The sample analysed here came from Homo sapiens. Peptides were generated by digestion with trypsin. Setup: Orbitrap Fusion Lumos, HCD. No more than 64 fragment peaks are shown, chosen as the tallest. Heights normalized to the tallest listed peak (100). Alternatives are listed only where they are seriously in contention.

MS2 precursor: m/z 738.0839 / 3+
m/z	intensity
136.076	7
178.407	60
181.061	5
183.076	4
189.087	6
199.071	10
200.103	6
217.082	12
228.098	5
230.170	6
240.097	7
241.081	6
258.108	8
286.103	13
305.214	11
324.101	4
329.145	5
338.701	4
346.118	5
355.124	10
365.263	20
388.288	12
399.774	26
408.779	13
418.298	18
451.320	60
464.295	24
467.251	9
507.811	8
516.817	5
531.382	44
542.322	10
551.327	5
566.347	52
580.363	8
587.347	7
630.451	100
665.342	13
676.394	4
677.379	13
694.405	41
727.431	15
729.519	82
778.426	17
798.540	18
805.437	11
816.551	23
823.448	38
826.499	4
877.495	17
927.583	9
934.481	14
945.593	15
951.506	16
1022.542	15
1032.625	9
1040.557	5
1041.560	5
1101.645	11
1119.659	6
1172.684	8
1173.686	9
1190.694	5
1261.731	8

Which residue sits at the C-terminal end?
Lysine (K).

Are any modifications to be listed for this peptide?
Yes, as follows: a TMTpro tag on the N-terminus and a TMTpro tag on K15.

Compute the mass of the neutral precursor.
Take the m/z, subtract 1.00728, multiply what remains by 3, and you get 2211.230 Da.

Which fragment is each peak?
* 451.320 = y(1) +K[TMTpro]
* 566.347 = y(2) +D
* 694.405 = y(3) +Q
* 823.448 = y(4) +E
* 951.506 = y(5) +Q
* 1022.542 = y(6) +A
* 418.298 = b(1) +[TMTpro]-L
* 531.382 = b(2) +L
* 630.451 = b(3) +V
* 729.519 = b(4) +V
* 816.551 = b(5) +S
* 945.593 = b(6) +E
* 1032.625 = b(7) +S
* 1119.659 = b(8) +S
* 1190.694 = b(9) +A
* 1261.731 = b(10) +A
* 676.394 = y(3)-H2O
* 677.379 = y(3)-NH3
* 338.701 = y(3)-H2O^2+
* 805.437 = y(4)-H2O
* 934.481 = y(5)-NH3
* 467.251 = y(5)-H2O^2+
* 798.540 = b(5)-H2O
* 927.583 = b(6)-H2O
* 1101.645 = b(8)-H2O
* 1172.684 = b(9)-H2O
* 189.087 = internal SE-CO
* 199.071 = internal SE-H2O
* 200.103 = internal AQ
* 217.082 = internal SE
* 240.097 = internal QE-H2O
* 258.108 = internal QE
* 329.145 = internal AQE
* 305.214 = tag ion
* 1173.686 = b(9)-H2O iso1

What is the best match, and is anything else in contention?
{"[TMTpro]-LLVVSESSAAQEQDK[TMTpro]": "99%"}
Likely co-fragmented peptide: [TMTpro]-SSGEIVYC[Carbamidomethyl]GQVFEK[TMTpro] [z=3] - y(2) 580.363, b(4) 665.342, y(3) 727.431, b(5) 778.426, y(4) 826.499, b(6) 877.495, b(7) 1040.557